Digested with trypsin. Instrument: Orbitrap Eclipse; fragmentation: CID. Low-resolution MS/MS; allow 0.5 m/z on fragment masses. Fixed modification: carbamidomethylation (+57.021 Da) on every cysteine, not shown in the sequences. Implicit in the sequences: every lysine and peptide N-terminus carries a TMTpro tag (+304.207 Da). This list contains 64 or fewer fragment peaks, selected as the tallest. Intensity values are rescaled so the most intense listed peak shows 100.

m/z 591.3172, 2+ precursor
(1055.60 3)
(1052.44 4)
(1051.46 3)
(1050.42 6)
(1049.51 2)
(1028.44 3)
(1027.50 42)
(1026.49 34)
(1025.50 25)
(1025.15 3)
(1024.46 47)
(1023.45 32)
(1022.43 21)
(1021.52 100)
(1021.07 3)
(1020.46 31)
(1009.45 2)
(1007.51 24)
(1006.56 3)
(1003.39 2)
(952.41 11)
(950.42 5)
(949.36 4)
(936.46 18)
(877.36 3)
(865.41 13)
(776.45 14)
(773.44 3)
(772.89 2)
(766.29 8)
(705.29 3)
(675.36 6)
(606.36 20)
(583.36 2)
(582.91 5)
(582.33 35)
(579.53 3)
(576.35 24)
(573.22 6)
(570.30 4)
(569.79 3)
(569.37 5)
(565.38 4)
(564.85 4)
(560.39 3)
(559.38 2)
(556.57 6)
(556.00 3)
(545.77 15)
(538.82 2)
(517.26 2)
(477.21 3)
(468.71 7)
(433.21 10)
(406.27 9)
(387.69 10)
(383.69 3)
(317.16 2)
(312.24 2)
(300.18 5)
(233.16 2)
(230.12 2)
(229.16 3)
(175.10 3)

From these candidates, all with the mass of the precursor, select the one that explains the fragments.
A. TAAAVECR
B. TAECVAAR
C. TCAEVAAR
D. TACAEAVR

B, which is TAECVAAR. Matched b and y ions by option: 7 for A, 12 for B, 9 for C and 7 for D.

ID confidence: 0.99
Ions assigned: y1 (175.10); y2-17 (229.16); y3-17 (300.18); y3 (317.16); b1 (406.27); b2 (477.21); y5 (576.35); parent-18^2 (582.33); b3 (606.36); y6 (705.29); b4 (766.29); y7 (776.45); b5 (865.41); b6 (936.46); b7 (1007.51)